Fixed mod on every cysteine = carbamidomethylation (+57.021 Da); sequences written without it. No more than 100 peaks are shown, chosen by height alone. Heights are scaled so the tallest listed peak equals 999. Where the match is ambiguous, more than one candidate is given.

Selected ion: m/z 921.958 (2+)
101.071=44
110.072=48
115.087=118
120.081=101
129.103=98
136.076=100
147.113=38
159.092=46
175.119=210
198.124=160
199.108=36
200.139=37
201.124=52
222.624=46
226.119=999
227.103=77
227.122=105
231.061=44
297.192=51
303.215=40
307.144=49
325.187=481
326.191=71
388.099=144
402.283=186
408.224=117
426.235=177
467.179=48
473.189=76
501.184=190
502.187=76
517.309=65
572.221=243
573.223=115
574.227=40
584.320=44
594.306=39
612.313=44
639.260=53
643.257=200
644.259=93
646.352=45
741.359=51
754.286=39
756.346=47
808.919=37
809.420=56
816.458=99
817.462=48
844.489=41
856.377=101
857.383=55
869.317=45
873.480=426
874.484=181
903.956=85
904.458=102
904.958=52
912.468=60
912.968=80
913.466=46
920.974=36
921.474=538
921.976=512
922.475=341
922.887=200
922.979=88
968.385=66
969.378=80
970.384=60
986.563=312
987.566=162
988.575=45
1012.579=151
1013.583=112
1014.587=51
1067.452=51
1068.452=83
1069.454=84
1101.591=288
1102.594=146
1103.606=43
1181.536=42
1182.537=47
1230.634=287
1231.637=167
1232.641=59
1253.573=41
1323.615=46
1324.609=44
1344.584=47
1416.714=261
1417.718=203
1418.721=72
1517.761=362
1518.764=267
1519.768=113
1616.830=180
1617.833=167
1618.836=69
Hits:
1. PQVTWEDIGGLEDVKR via the M+1 peak: good
Modifications: none
Monoisotopic mass: 1840.9319 Da
Source protein: Transitional endoplasmic reticulum ATPase (VCP, P55072)
Location: 472-487
Observed mass: 1841.901 Da (M+1 peak)
Order not fixed by the main ion series: P1-Q2, G10-L11
Fragment matches:
- 101.071: immonium Q
- 159.092: immonium W
- 175.119: y1
- 198.124: a2
- 201.124: int. VT
- 226.119: b2
- 227.122: b2 iso1
- 297.192: a3
- 303.215: y2
- 325.187: b3
- 326.191: b3 iso1
- 402.283: y3
- 408.224: b4-H2O
- 426.235: b4
- 517.309: y4
- 584.320: a5
- 594.306: b5-H2O
- 612.313: b5
- 646.352: y5
- 741.359: b6
- 808.919: y14^2
- 809.420: y14^2 iso1
- 816.458: y7
- 817.462: y7 iso1
- 856.377: b7
- 857.383: b7 iso1
- 873.480: y8
- 874.484: y8 iso1
- 912.468: p-H2O^2
- 912.968: p-NH3^2
- 913.466: p-NH3^2 iso1
- 921.474: p^2
- 921.976: p^2 iso1
- 922.475: p^2 iso2
- 922.979: p^2 iso3
- 986.563: y9
- 987.566: y9 iso1
- 988.575: y9 iso2
- 1101.591: y10
- 1102.594: y10 iso1
- 1103.606: y10 iso2
- 1230.634: y11
- 1231.637: y11 iso1
- 1232.641: y11 iso2
- 1416.714: y12
- 1417.718: y12 iso1
- 1418.721: y12 iso2
- 1517.761: y13
- 1518.764: y13 iso1
- 1519.768: y13 iso2
- 1616.830: y14
- 1617.833: y14 iso1
- 1618.836: y14 iso2

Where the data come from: Species sampled: Homo sapiens. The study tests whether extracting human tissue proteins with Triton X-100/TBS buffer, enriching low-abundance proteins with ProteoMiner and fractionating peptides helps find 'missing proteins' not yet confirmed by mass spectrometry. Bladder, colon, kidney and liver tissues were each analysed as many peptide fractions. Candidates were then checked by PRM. Recorded for this sample: material: kidney tissue; method: LC-MS/MS, Q Exactive HF. Fragmented using HCD.